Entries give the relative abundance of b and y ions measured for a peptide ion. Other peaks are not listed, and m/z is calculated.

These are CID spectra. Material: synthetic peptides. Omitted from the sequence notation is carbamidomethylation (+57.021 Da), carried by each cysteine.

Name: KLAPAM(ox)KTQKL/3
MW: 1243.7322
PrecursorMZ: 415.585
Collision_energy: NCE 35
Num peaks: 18
132.102 2 y(1)
242.186 1 b(2)
260.197 2 y(2)
313.223 2 b(3)
314.678 2 b(6)^2
378.725 30 b(7)^2
382.720 2 y(6)^2
388.255 1 y(3)
410.276 100 b(4)
466.765 15 y(8)^2
481.313 2 b(5)
489.303 5 y(4)
493.279 3 b(9)^2
502.284 20 y(9)^2
557.326 13 b(10)^2
558.826 31 y(10)^2
617.398 2 y(5)
628.349 2 b(6)

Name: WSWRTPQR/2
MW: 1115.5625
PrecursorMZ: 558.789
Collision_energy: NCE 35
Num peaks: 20
175.119 33 y(1)
274.119 32 b(2)
303.178 2 y(2)
308.653 3 b(4)^2
329.193 6 y(5)^2
359.177 3 b(5)^2
400.230 60 y(3)
407.703 4 b(6)^2
422.233 25 y(6)^2
460.198 5 b(3)
465.749 26 y(7)^2
471.733 7 b(7)^2
501.278 82 y(4)
616.299 32 b(4)
657.379 6 y(5)
717.347 20 b(5)
814.399 2 b(6)
843.458 2 y(6)
930.490 4 y(7)
942.458 100 b(7)

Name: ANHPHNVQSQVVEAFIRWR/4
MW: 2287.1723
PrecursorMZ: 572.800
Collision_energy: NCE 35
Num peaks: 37
186.087 3 b(2)
279.133 3 b(5)^2
323.146 8 b(3)
329.158 1 b(9)^3
336.154 13 b(6)^2
371.844 11 b(10)^3
385.688 17 b(7)^2
392.561 1 y(9)^3
424.748 15 y(6)^2
449.718 24 b(8)^2
464.258 3 y(11)^3
480.904 3 b(13)^3
489.269 6 y(7)^2
493.234 8 b(9)^2
504.583 1 b(14)^3
506.944 3 y(12)^3
538.804 36 y(8)^2
539.967 15 y(13)^3
553.606 2 b(15)^3
557.258 15 b(5)
588.338 30 y(9)^2
606.797 8 b(11)^2
623.667 5 y(15)^3
643.334 4 b(17)^3
652.367 23 y(10)^2
656.331 68 b(12)^2
671.301 4 b(6)
695.883 100 y(11)^2
701.705 21 y(17)^3
720.853 5 b(13)^2
739.719 1 y(18)^3
759.912 71 y(12)^2
770.369 6 b(7)
809.447 11 y(13)^2
866.468 9 y(14)^2
898.428 2 b(8)
934.998 3 y(15)^2

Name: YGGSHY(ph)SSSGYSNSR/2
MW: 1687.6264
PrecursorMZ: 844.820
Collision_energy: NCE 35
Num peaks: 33
262.151 2 y(2)
376.194 9 y(3)
385.675 22 y(7)^2
416.637 2 b(7)^2
429.191 4 y(8)^2
460.153 100 b(8)^2
463.226 22 y(4)
472.707 4 y(9)^2
502.204 20 b(5)
613.711 8 b(11)^2
626.289 13 y(5)
657.227 3 b(12)^2
662.751 62 y(11)^2
683.311 27 y(6)
706.267 26 y(12)^2
714.249 2 b(13)^2
734.778 51 y(13)^2
745.234 70 b(6)
757.765 10 b(14)^2
763.289 44 y(14)^2
770.343 22 y(7)
832.266 24 b(7)
857.375 30 y(8)
919.298 11 b(8)
944.407 78 y(9)
1006.330 9 b(9)
1063.352 7 b(10)
1187.437 59 y(10)
1226.415 17 b(11)
1313.447 7 b(12)
1324.495 7 y(11)
1427.490 8 b(13)
1514.522 3 b(14)

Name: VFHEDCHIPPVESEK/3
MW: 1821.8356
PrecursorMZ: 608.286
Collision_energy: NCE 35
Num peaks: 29
247.144 1 b(2)
344.679 2 y(6)^2
363.187 3 y(3)
384.203 4 b(3)
393.206 56 y(7)^2
394.655 3 b(6)^2
449.748 14 y(8)^2
463.185 34 b(7)^2
492.230 1 y(4)
513.246 4 b(4)
518.277 2 y(9)^2
519.727 62 b(8)^2
568.253 4 b(9)^2
591.298 9 y(5)
598.292 36 y(10)^2
628.273 13 b(5)
655.806 2 y(11)^2
666.314 1 b(11)^2
688.351 9 y(6)
720.327 10 y(12)^2
730.835 3 b(12)^2
774.351 5 b(13)^2
785.404 100 y(7)
788.303 18 b(6)
838.872 4 b(14)^2
862.391 2 y(14)^2
898.488 3 y(8)
925.362 17 b(7)
1038.446 19 b(8)

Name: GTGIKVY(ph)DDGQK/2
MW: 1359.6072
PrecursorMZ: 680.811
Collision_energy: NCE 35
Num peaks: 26
216.098 1 b(3)
275.171 2 y(2)
329.182 11 b(4)
332.193 88 y(3)
400.191 2 b(7)^2
447.220 96 y(4)
457.277 4 b(5)
515.218 1 b(9)^2
516.724 54 y(8)^2
543.729 6 b(10)^2
556.345 19 b(6)
562.247 8 y(5)
573.266 12 y(9)^2
601.776 52 y(10)^2
607.758 3 b(11)^2
652.300 9 y(11)^2
799.375 7 b(7)
805.276 47 y(6)
904.345 68 y(7)
914.402 94 b(8)
1029.429 100 b(9)
1032.440 45 y(8)
1086.450 10 b(10)
1145.524 1 y(9)
1202.545 2 y(10)
1214.509 32 b(11)

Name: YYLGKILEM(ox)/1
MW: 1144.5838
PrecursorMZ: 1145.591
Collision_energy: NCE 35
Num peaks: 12
327.134 2 b(2)
440.218 7 b(3)
497.239 5 b(4)
521.264 2 y(4)
625.334 19 b(5)
649.359 4 y(5)
706.380 12 y(6)
738.419 74 b(6)
819.464 13 y(7)
851.503 52 b(7)
980.545 100 b(8)
982.528 2 y(8)

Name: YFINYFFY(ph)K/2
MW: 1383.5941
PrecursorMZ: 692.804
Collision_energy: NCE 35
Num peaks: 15
311.139 48 b(2)
390.142 13 y(2)
424.223 10 b(3)
537.211 29 y(3)
538.266 17 b(4)
611.273 6 y(8)^2
684.279 77 y(4)
701.329 6 b(5)
847.343 40 y(5)
848.398 13 b(6)
961.386 85 y(6)
995.466 4 b(7)
1074.470 100 y(7)
1221.538 5 y(8)
1238.496 3 b(8)

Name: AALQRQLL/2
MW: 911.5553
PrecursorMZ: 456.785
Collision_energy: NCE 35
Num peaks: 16
132.102 1 y(1)
143.081 1 b(2)
245.186 8 y(2)
256.166 6 b(3)
334.696 8 b(6)^2
373.245 3 y(3)
384.224 6 b(4)
385.748 55 y(6)^2
391.238 100 b(7)^2
421.266 5 y(7)^2
529.346 12 y(4)
540.325 6 b(5)
657.404 18 y(5)
668.384 20 b(6)
770.488 8 y(6)
781.468 19 b(7)